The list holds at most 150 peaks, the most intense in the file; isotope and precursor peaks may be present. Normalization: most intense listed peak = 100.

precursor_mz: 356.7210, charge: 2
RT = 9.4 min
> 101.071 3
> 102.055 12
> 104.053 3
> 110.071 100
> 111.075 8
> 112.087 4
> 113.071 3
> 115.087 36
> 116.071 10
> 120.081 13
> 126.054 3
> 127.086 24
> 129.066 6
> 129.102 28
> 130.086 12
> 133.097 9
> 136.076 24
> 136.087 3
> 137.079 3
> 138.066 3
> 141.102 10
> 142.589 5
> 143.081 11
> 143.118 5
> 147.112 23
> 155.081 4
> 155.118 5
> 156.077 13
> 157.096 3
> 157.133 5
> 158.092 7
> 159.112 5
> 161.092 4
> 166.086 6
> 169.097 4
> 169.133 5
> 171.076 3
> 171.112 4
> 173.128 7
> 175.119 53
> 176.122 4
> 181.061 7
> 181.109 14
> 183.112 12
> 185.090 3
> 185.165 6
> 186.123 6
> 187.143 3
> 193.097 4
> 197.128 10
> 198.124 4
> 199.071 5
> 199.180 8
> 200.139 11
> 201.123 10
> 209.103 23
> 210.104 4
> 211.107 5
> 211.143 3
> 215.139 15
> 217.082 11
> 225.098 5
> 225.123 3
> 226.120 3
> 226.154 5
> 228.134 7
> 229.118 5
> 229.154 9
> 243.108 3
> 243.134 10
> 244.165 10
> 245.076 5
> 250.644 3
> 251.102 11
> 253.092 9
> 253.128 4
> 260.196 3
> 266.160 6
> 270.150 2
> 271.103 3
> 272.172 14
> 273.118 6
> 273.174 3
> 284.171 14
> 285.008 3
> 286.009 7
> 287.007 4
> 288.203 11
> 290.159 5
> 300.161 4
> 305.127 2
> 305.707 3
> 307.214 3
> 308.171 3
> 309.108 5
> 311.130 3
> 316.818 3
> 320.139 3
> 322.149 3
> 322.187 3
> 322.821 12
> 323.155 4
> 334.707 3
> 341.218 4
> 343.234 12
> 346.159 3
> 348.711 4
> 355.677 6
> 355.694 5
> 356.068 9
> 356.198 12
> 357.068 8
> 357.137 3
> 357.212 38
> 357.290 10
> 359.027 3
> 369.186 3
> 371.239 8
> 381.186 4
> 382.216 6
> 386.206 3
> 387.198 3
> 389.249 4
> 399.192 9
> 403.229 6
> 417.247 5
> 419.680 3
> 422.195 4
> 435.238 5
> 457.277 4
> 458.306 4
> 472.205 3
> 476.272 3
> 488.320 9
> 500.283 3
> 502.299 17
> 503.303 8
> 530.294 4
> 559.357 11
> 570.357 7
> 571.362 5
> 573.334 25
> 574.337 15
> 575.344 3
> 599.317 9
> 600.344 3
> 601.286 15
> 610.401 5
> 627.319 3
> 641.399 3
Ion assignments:
a2: 115.087
y1-18: 129.102
y1-17: 130.086
b2: 143.081
y1: 147.112
y2-17: 229.154
y3: 343.234
y4: 457.277
y5: 570.357
y5+i: 571.362
y6: 641.399
Shortlist: {"AALNPVK": "probable"}
Modifications: none | Formula: C32H57N9O9 | Calculated mass: 711.4279 Da | Matched intensity: 12% | Neutral mass: 711.427 Da

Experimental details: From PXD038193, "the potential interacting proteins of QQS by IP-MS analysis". organism=Arabidopsis thaliana. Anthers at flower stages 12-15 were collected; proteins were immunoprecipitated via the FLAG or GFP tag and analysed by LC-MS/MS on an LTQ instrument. Sample details: material: anthers; time: flower stage 12-15; genotype: wild type; extract: anti-FLAG immunoprecipitation. The sample was digested using trypsin. Acquired on LTQ with HCD.